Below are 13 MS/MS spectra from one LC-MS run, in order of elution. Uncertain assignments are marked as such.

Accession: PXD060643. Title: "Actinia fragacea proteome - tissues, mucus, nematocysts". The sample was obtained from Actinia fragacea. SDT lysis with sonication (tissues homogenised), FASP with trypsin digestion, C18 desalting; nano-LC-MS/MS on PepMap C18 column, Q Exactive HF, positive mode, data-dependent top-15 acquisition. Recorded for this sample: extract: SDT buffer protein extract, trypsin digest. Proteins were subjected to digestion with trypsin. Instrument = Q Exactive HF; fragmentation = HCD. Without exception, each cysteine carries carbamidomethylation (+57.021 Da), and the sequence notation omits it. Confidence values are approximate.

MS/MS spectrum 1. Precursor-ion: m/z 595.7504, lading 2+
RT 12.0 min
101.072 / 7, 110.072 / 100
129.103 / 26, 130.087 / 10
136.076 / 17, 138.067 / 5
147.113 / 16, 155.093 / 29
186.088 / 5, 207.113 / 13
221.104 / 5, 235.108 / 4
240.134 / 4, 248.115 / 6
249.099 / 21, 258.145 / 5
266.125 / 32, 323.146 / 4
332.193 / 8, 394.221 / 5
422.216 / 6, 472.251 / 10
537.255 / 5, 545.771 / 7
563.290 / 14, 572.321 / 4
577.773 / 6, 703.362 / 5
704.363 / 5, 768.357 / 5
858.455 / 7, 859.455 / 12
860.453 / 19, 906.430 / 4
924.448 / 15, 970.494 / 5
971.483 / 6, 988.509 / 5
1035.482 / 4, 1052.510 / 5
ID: AYTEAM(ox)EACK as its M+1 isotope
Estimated probability: 50%
Could also be: nothing close
Fragment matches:
101.072 / 7 <?>, 110.072 / 100 <?>
129.103 / 26 <y1-H2O>, 130.087 / 10 <y1-NH3>
136.076 / 17 <immonium Y>, 138.067 / 5 <?>
147.113 / 16 <y1>, 155.093 / 29 <?>
186.088 / 5 <?>, 207.113 / 13 <a2>
221.104 / 5 <?>, 235.108 / 4 <b2>
240.134 / 4 <?>, 248.115 / 6 <?>
249.099 / 21 <?>, 258.145 / 5 <?>
266.125 / 32 <?>, 323.146 / 4 <?>
332.193 / 8 <?>, 394.221 / 5 <?>
422.216 / 6 <?>, 472.251 / 10 <?>
537.255 / 5 <?>, 545.771 / 7 <?>
563.290 / 14 <?>, 572.321 / 4 <?>
577.773 / 6 <?>, 703.362 / 5 <?>
704.363 / 5 <?>, 768.357 / 5 <?>
858.455 / 7 <?>, 859.455 / 12 <?>
860.453 / 19 <?>, 906.430 / 4 <?>
924.448 / 15 <?>, 970.494 / 5 <?>
971.483 / 6 <?>, 988.509 / 5 <?>
1035.482 / 4 <?>, 1052.510 / 5 <?>

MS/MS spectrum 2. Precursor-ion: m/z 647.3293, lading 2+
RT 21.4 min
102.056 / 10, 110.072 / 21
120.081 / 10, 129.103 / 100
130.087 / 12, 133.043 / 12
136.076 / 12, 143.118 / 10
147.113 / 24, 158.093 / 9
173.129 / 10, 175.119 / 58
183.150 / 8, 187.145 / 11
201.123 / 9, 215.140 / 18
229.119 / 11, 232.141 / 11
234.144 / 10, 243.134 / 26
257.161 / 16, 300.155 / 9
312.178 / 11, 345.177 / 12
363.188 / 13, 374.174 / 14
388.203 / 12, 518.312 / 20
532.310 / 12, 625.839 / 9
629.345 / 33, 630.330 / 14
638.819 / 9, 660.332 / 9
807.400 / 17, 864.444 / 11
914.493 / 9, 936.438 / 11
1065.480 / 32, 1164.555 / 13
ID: KVEEFVEAEGR as its M+1 isotope
Estimated probability: 99%
Could also be: nothing close
Formula: C56H89N15O20 | Calculated monoisotopic mass: 1291.6408 Da | Share of listed intensity explained: 28%
Fragment matches:
102.056 / 10 <immonium E>, 110.072 / 21 <?>
120.081 / 10 <immonium F>, 129.103 / 100 <?>
130.087 / 12 <?>, 133.043 / 12 <?>
136.076 / 12 <?>, 143.118 / 10 <?>
147.113 / 24 <?>, 158.093 / 9 <y1-NH3>
173.129 / 10 <?>, 175.119 / 58 <y1>
183.150 / 8 <?>, 187.145 / 11 <?>
201.123 / 9 <?>, 215.140 / 18 <?>
229.119 / 11 <?>, 232.141 / 11 <y2>
234.144 / 10 <?>, 243.134 / 26 <?>
257.161 / 16 <?>, 300.155 / 9 <int VEA>
312.178 / 11 <?>, 345.177 / 12 <?>
363.188 / 13 <?>, 374.174 / 14 <?>
388.203 / 12 <?>, 518.312 / 20 <?>
532.310 / 12 <?>, 625.839 / 9 <?>
629.345 / 33 <?>, 630.330 / 14 <?>
638.819 / 9 <?>, 660.332 / 9 <y6>
807.400 / 17 <y7>, 864.444 / 11 <?>
914.493 / 9 <?>, 936.438 / 11 <y8>
1065.480 / 32 <y9>, 1164.555 / 13 <y10>

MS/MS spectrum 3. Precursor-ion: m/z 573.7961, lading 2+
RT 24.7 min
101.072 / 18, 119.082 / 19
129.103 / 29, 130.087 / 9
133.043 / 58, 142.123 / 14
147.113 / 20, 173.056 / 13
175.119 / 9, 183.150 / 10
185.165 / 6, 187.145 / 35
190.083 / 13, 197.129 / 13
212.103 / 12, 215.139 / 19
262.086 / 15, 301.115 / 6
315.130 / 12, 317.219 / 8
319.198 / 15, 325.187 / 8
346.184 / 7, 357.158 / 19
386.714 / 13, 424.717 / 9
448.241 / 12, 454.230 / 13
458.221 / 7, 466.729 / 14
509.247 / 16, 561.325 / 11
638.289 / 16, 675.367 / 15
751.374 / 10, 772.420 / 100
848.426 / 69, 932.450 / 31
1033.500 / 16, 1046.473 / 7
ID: ITCPNLETAK
Estimated probability: 99%
Could also be: nothing close
Formula: C48H83N13O17S | Calculated monoisotopic mass: 1145.5751 Da | Share of listed intensity explained: 65%
Fragment matches:
101.072 / 18 <?>, 119.082 / 19 <?>
129.103 / 29 <y1-H2O>, 130.087 / 9 <y1-NH3>
133.043 / 58 <immonium C(cam)>, 142.123 / 14 <?>
147.113 / 20 <y1>, 173.056 / 13 <?>
175.119 / 9 <?>, 183.150 / 10 <?>
185.165 / 6 <?>, 187.145 / 35 <a2>
190.083 / 13 <?>, 197.129 / 13 <b2-H2O>
212.103 / 12 <int PN>, 215.139 / 19 <b2>
262.086 / 15 <int TC>, 301.115 / 6 <?>
315.130 / 12 <?>, 317.219 / 8 <?>
319.198 / 15 <y3>, 325.187 / 8 <int PNL>
346.184 / 7 <?>, 357.158 / 19 <b3-H2O>
386.714 / 13 <y7^2>, 424.717 / 9 <?>
448.241 / 12 <y4>, 454.230 / 13 <int PNLE>
458.221 / 7 <int NLET>, 466.729 / 14 <y8^2>
509.247 / 16 <?>, 561.325 / 11 <y5>
638.289 / 16 <?>, 675.367 / 15 <y6>
751.374 / 10 <?>, 772.420 / 100 <y7>
848.426 / 69 <?>, 932.450 / 31 <y8>
1033.500 / 16 <y9>, 1046.473 / 7 <?>

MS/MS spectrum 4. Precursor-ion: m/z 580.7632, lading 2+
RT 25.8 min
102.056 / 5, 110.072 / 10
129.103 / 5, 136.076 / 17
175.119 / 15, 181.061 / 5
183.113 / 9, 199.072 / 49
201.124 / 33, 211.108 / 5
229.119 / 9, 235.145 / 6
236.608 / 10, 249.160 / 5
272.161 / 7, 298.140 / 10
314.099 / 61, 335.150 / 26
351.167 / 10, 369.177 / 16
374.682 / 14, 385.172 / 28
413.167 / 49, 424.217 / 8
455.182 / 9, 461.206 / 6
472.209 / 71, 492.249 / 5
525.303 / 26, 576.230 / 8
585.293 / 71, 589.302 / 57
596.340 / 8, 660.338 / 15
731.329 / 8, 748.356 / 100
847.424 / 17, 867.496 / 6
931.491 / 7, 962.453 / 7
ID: TN(-nh3)DVYLHCR
Estimated probability: 75%
Could also be: nothing close
Fragment matches:
102.056 / 5 <?>, 110.072 / 10 <immonium H>
129.103 / 5 <?>, 136.076 / 17 <immonium Y>
175.119 / 15 <y1>, 181.061 / 5 <b2-H2O>
183.113 / 9 <?>, 199.072 / 49 <b2>
201.124 / 33 <?>, 211.108 / 5 <?>
229.119 / 9 <?>, 235.145 / 6 <?>
236.608 / 10 <?>, 249.160 / 5 <?>
272.161 / 7 <?>, 298.140 / 10 <?>
314.099 / 61 <b3>, 335.150 / 26 <y2>
351.167 / 10 <?>, 369.177 / 16 <?>
374.682 / 14 <y5^2>, 385.172 / 28 <a4>
413.167 / 49 <b4>, 424.217 / 8 <y6^2>
455.182 / 9 <y3-NH3>, 461.206 / 6 <?>
472.209 / 71 <y3>, 492.249 / 5 <?>
525.303 / 26 <?>, 576.230 / 8 <b5>
585.293 / 71 <y4>, 589.302 / 57 <?>
596.340 / 8 <?>, 660.338 / 15 <?>
731.329 / 8 <y5-NH3>, 748.356 / 100 <y5>
847.424 / 17 <y6>, 867.496 / 6 <?>
931.491 / 7 <?>, 962.453 / 7 <y7>

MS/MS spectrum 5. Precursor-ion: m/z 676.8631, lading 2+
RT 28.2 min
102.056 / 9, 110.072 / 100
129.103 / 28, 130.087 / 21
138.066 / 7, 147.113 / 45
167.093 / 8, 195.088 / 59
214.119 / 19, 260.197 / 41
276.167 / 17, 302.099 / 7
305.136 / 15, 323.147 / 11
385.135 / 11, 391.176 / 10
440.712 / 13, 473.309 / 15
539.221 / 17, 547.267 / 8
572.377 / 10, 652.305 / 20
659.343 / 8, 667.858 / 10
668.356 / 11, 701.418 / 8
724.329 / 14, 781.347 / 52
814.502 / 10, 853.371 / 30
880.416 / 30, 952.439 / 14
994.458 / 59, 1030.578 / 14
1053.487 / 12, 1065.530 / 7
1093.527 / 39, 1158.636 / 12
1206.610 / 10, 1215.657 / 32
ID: unassigned

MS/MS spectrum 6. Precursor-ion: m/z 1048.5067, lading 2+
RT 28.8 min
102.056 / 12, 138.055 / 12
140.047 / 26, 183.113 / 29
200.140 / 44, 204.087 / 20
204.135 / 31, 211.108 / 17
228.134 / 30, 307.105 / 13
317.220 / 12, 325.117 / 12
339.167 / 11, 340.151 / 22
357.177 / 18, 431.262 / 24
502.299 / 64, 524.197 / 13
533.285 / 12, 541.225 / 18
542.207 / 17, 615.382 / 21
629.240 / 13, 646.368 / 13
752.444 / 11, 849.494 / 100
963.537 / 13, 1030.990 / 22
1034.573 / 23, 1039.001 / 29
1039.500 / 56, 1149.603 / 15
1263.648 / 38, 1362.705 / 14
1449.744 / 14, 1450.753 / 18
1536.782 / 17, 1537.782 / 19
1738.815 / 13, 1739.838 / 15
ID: QVESDSSVNDANPHIANIGK as its M+1 isotope
Estimated probability: 99%
Could also be: nothing close
Formula: C86H139N27O34 | Calculated monoisotopic mass: 2093.9978 Da | Share of listed intensity explained: 81%
Fragment matches:
102.056 / 12 <immonium E>, 138.055 / 12 <?>
140.047 / 26 <?>, 183.113 / 29 <?>
200.140 / 44 <a2>, 204.087 / 20 <?>
204.135 / 31 <y2>, 211.108 / 17 <b2-NH3>
228.134 / 30 <b2>, 307.105 / 13 <?>
317.220 / 12 <y3>, 325.117 / 12 <?>
339.167 / 11 <b3-H2O>, 340.151 / 22 <b3-NH3>
357.177 / 18 <b3>, 431.262 / 24 <y4>
502.299 / 64 <y5>, 524.197 / 13 <?>
533.285 / 12 <int PHIAN>, 541.225 / 18 <b5-H2O>
542.207 / 17 <b5-NH3>, 615.382 / 21 <y6>
629.240 / 13 <b6-NH3>, 646.368 / 13 <int PHIANI>
752.444 / 11 <y7>, 849.494 / 100 <y8>
963.537 / 13 <y9>, 1030.990 / 22 <?>
1034.573 / 23 <y10>, 1039.001 / 29 <parent-H2O^2>
1039.500 / 56 <parent-NH3^2>, 1149.603 / 15 <y11>
1263.648 / 38 <y12>, 1362.705 / 14 <y13>
1449.744 / 14 <y14>, 1450.753 / 18 <y14 iso1>
1536.782 / 17 <y15>, 1537.782 / 19 <y15 iso1>
1738.815 / 13 <?>, 1739.838 / 15 <?>

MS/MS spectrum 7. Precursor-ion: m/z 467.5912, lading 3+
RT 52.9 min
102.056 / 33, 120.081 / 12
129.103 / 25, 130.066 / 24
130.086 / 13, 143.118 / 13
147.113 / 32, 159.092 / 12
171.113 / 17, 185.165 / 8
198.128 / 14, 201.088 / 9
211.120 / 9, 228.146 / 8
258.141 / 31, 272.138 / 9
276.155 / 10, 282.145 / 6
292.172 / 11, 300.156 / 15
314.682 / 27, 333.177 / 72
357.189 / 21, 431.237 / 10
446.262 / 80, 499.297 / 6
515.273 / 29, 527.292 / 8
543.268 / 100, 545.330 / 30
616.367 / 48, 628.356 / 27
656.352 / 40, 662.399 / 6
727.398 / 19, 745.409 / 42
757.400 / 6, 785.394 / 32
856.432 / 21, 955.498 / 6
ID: IDKALDEAVN(deam)IAK
Estimated probability: 75%
Could also be: nothing close
Fragment matches:
102.056 / 33 <immonium E>, 120.081 / 12 <?>
129.103 / 25 <y1-H2O>, 130.066 / 24 <?>
130.086 / 13 <y1-NH3>, 143.118 / 13 <?>
147.113 / 32 <y1>, 159.092 / 12 <?>
171.113 / 17 <?>, 185.165 / 8 <?>
198.128 / 14 <?>, 201.088 / 9 <?>
211.120 / 9 <?>, 228.146 / 8 <?>
258.141 / 31 <?>, 272.138 / 9 <?>
276.155 / 10 <?>, 282.145 / 6 <?>
292.172 / 11 <?>, 300.156 / 15 <int ALD>
314.682 / 27 <?>, 333.177 / 72 <?>
357.189 / 21 <?>, 431.237 / 10 <?>
446.262 / 80 <y4>, 499.297 / 6 <?>
515.273 / 29 <?>, 527.292 / 8 <?>
543.268 / 100 <?>, 545.330 / 30 <y5>
616.367 / 48 <y6>, 628.356 / 27 <?>
656.352 / 40 <?>, 662.399 / 6 <?>
727.398 / 19 <y7-H2O>, 745.409 / 42 <y7>
757.400 / 6 <?>, 785.394 / 32 <b7>
856.432 / 21 <b8>, 955.498 / 6 <b9>

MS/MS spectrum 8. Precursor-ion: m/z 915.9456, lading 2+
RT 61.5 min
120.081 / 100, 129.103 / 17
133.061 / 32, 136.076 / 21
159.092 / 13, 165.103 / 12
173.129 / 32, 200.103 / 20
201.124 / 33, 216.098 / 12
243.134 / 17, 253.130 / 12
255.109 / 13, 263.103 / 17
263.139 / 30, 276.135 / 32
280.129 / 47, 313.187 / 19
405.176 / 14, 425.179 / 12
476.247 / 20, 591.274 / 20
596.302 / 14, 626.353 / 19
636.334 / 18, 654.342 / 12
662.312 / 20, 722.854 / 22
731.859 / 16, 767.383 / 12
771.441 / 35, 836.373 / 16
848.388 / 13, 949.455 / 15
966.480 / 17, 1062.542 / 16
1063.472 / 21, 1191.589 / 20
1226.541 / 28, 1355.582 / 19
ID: QALTNMGHILEAGGSAFN
Estimated probability: 90%
Could also be: nothing close
Formula: C78H123N23O26S | Calculated monoisotopic mass: 1829.8730 Da | Share of listed intensity explained: 45%
Fragment matches:
120.081 / 100 <immonium F>, 129.103 / 17 <?>
133.061 / 32 <y1>, 136.076 / 21 <?>
159.092 / 13 <?>, 165.103 / 12 <?>
173.129 / 32 <?>, 200.103 / 20 <b2>
201.124 / 33 <?>, 216.098 / 12 <int TN>
243.134 / 17 <int LE>, 253.130 / 12 <?>
255.109 / 13 <?>, 263.103 / 17 <y2-NH3>
263.139 / 30 <?>, 276.135 / 32 <?>
280.129 / 47 <y2>, 313.187 / 19 <b3>
405.176 / 14 <?>, 425.179 / 12 <?>
476.247 / 20 <?>, 591.274 / 20 <?>
596.302 / 14 <b11-NH3^2>, 626.353 / 19 <?>
636.334 / 18 <?>, 654.342 / 12 <?>
662.312 / 20 <?>, 722.854 / 22 <?>
731.859 / 16 <b15-H2O^2>, 767.383 / 12 <b16-H2O^2>
771.441 / 35 <?>, 836.373 / 16 <b8-NH3>
848.388 / 13 <?>, 949.455 / 15 <b9-NH3>
966.480 / 17 <b9>, 1062.542 / 16 <b10-NH3>
1063.472 / 21 <?>, 1191.589 / 20 <b11-NH3>
1226.541 / 28 <?>, 1355.582 / 19 <?>

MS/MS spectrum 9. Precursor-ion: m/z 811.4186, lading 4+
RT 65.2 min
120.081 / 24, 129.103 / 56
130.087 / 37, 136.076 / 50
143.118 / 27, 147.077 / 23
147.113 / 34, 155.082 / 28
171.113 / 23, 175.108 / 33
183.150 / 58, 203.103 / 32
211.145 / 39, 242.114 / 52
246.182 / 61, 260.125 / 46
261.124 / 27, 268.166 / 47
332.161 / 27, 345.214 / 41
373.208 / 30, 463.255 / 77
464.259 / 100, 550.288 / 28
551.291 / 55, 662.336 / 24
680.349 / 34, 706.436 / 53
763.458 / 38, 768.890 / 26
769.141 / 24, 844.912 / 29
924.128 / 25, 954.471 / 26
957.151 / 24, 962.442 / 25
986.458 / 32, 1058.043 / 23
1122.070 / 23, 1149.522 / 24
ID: IGPLMDASTIQGQIKPCLDKLNADSDVDVK as its M+1 isotope
Estimated probability: 90%
Could also be: nothing close
Formula: C138H233N37O48S2 | Calculated monoisotopic mass: 3240.6370 Da | Share of listed intensity explained: 40%
Fragment matches:
120.081 / 24 <?>, 129.103 / 56 <y1-H2O>
130.087 / 37 <y1-NH3>, 136.076 / 50 <?>
143.118 / 27 <a2>, 147.077 / 23 <?>
147.113 / 34 <y1>, 155.082 / 28 <?>
171.113 / 23 <b2>, 175.108 / 33 <?>
183.150 / 58 <?>, 203.103 / 32 <?>
211.145 / 39 <?>, 242.114 / 52 <int AST-H2O>
246.182 / 61 <y2>, 260.125 / 46 <int AST>
261.124 / 27 <?>, 268.166 / 47 <b3>
332.161 / 27 <?>, 345.214 / 41 <?>
373.208 / 30 <int ASTI>, 463.255 / 77 <?>
464.259 / 100 <?>, 550.288 / 28 <?>
551.291 / 55 <?>, 662.336 / 24 <y6>
680.349 / 34 <b7-H2O>, 706.436 / 53 <?>
763.458 / 38 <?>, 768.890 / 26 <?>
769.141 / 24 <?>, 844.912 / 29 <y15^2>
924.128 / 25 <?>, 954.471 / 26 <y26^3>
957.151 / 24 <?>, 962.442 / 25 <y9>
986.458 / 32 <?>, 1058.043 / 23 <y19^2>
1122.070 / 23 <y20^2>, 1149.522 / 24 <?>

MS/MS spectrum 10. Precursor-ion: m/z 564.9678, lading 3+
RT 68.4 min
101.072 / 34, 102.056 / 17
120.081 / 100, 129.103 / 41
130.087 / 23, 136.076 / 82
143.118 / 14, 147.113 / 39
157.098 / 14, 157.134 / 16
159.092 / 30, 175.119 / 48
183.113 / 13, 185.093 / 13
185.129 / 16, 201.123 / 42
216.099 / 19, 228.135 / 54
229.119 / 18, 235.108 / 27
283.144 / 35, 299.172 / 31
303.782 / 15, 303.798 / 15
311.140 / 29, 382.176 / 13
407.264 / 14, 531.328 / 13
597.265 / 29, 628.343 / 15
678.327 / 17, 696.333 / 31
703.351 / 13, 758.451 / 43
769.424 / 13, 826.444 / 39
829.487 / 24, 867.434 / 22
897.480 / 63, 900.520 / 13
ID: FYASQVVAGTNFFIK as its M+1 isotope
Estimated probability: 99%
Could also be: nothing close
Formula: C82H118N18O21 | Calculated monoisotopic mass: 1690.8719 Da | Share of listed intensity explained: 61%
Fragment matches:
101.072 / 34 <immonium Q>, 102.056 / 17 <?>
120.081 / 100 <immonium F>, 129.103 / 41 <y1-H2O>
130.087 / 23 <y1-NH3>, 136.076 / 82 <immonium Y>
143.118 / 14 <?>, 147.113 / 39 <y1>
157.098 / 14 <?>, 157.134 / 16 <?>
159.092 / 30 <?>, 175.119 / 48 <?>
183.113 / 13 <?>, 185.093 / 13 <?>
185.129 / 16 <?>, 201.123 / 42 <?>
216.099 / 19 <int SQ>, 228.135 / 54 <int QV>
229.119 / 18 <?>, 235.108 / 27 <int YA>
283.144 / 35 <a2>, 299.172 / 31 <?>
303.782 / 15 <?>, 303.798 / 15 <?>
311.140 / 29 <b2>, 382.176 / 13 <b3>
407.264 / 14 <y3>, 531.328 / 13 <?>
597.265 / 29 <b5>, 628.343 / 15 <?>
678.327 / 17 <b6-H2O>, 696.333 / 31 <b6>
703.351 / 13 <?>, 758.451 / 43 <?>
769.424 / 13 <y6>, 826.444 / 39 <y7>
829.487 / 24 <?>, 867.434 / 22 <?>
897.480 / 63 <y8>, 900.520 / 13 <?>

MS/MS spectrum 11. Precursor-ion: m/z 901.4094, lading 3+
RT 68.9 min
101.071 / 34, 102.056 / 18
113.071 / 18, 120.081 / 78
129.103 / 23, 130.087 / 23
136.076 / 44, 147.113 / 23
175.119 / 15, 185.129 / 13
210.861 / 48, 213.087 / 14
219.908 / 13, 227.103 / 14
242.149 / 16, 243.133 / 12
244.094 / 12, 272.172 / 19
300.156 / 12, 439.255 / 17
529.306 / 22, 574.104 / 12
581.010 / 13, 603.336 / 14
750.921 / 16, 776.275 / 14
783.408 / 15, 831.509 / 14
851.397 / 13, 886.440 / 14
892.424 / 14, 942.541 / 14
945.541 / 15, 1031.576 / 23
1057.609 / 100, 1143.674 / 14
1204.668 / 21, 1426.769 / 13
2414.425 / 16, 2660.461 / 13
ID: SPDDESYVDCAEEFPEIQAMIKK as its M+1 isotope
Estimated probability: 60%
Could also be: nothing close
Fragment matches:
101.071 / 34 <immonium Q>, 102.056 / 18 <immonium E>
113.071 / 18 <?>, 120.081 / 78 <immonium F>
129.103 / 23 <y1-H2O>, 130.087 / 23 <y1-NH3>
136.076 / 44 <immonium Y>, 147.113 / 23 <y1>
175.119 / 15 <?>, 185.129 / 13 <?>
210.861 / 48 <?>, 213.087 / 14 <int PD>
219.908 / 13 <?>, 227.103 / 14 <int PE>
242.149 / 16 <int IQ>, 243.133 / 12 <int EI>
244.094 / 12 <?>, 272.172 / 19 <?>
300.156 / 12 <?>, 439.255 / 17 <?>
529.306 / 22 <y9^2>, 574.104 / 12 <?>
581.010 / 13 <?>, 603.336 / 14 <?>
750.921 / 16 <?>, 776.275 / 14 <b7-H2O>
783.408 / 15 <?>, 831.509 / 14 <y7>
851.397 / 13 <?>, 886.440 / 14 <?>
892.424 / 14 <?>, 942.541 / 14 <y8-H2O>
945.541 / 15 <?>, 1031.576 / 23 <?>
1057.609 / 100 <y9>, 1143.674 / 14 <?>
1204.668 / 21 <y10>, 1426.769 / 13 <?>
2414.425 / 16 <?>, 2660.461 / 13 <?>

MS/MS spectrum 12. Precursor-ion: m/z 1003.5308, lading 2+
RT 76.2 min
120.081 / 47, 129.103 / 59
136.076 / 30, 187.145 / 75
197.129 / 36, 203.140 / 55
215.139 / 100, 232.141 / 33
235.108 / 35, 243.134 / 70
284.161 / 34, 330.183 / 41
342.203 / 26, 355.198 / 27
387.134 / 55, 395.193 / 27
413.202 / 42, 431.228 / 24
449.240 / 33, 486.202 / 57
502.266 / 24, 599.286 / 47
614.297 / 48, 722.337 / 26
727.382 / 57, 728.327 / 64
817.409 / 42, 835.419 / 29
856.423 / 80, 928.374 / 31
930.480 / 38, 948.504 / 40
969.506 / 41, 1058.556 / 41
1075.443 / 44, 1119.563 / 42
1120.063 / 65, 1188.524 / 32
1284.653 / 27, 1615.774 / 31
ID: FSLTASDLLKPECVLELA
Estimated probability: 90%
Could also be: nothing close
Formula: C90H148N20O29S | Calculated monoisotopic mass: 2005.0442 Da | Share of listed intensity explained: 41%
Fragment matches:
120.081 / 47 <immonium F>, 129.103 / 59 <?>
136.076 / 30 <?>, 187.145 / 75 <?>
197.129 / 36 <?>, 203.140 / 55 <y2>
215.139 / 100 <?>, 232.141 / 33 <?>
235.108 / 35 <b2>, 243.134 / 70 <?>
284.161 / 34 <?>, 330.183 / 41 <b3-H2O>
342.203 / 26 <int DLL>, 355.198 / 27 <int KPE>
387.134 / 55 <int PEC>, 395.193 / 27 <?>
413.202 / 42 <?>, 431.228 / 24 <b4-H2O>
449.240 / 33 <b4>, 486.202 / 57 <int PECV>
502.266 / 24 <b5-H2O>, 599.286 / 47 <int PECVL>
614.297 / 48 <?>, 722.337 / 26 <b7>
727.382 / 57 <?>, 728.327 / 64 <int PECVLE>
817.409 / 42 <b8-H2O>, 835.419 / 29 <b8>
856.423 / 80 <?>, 928.374 / 31 <?>
930.480 / 38 <?>, 948.504 / 40 <b9>
969.506 / 41 <?>, 1058.556 / 41 <y9>
1075.443 / 44 <?>, 1119.563 / 42 <?>
1120.063 / 65 <?>, 1188.524 / 32 <?>
1284.653 / 27 <?>, 1615.774 / 31 <?>

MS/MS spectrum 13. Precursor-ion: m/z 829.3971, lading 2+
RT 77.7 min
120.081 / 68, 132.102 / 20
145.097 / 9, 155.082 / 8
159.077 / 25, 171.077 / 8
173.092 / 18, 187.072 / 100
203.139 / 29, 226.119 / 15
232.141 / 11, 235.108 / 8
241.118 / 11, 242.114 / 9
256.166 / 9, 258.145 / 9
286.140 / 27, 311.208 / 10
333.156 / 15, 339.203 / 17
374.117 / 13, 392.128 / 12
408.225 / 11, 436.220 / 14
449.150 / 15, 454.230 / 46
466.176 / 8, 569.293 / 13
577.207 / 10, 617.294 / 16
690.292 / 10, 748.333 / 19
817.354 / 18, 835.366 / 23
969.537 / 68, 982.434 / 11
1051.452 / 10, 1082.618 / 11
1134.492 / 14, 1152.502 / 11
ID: DAVPGALDYMSFSTAL
Estimated probability: 45%
Could also be: nothing close
Fragment matches:
120.081 / 68 <immonium F>, 132.102 / 20 <y1>
145.097 / 9 <?>, 155.082 / 8 <?>
159.077 / 25 <a2>, 171.077 / 8 <?>
173.092 / 18 <?>, 187.072 / 100 <b2>
203.139 / 29 <y2>, 226.119 / 15 <int PGA>
232.141 / 11 <?>, 235.108 / 8 <?>
241.118 / 11 <?>, 242.114 / 9 <?>
256.166 / 9 <?>, 258.145 / 9 <a3>
286.140 / 27 <b3>, 311.208 / 10 <?>
333.156 / 15 <?>, 339.203 / 17 <int PGAL>
374.117 / 13 <?>, 392.128 / 12 <?>
408.225 / 11 <?>, 436.220 / 14 <?>
449.150 / 15 <?>, 454.230 / 46 <int PGALD>
466.176 / 8 <?>, 569.293 / 13 <?>
577.207 / 10 <?>, 617.294 / 16 <int PGALDY>
690.292 / 10 <?>, 748.333 / 19 <?>
817.354 / 18 <?>, 835.366 / 23 <?>
969.537 / 68 <?>, 982.434 / 11 <?>
1051.452 / 10 <?>, 1082.618 / 11 <?>
1134.492 / 14 <?>, 1152.502 / 11 <?>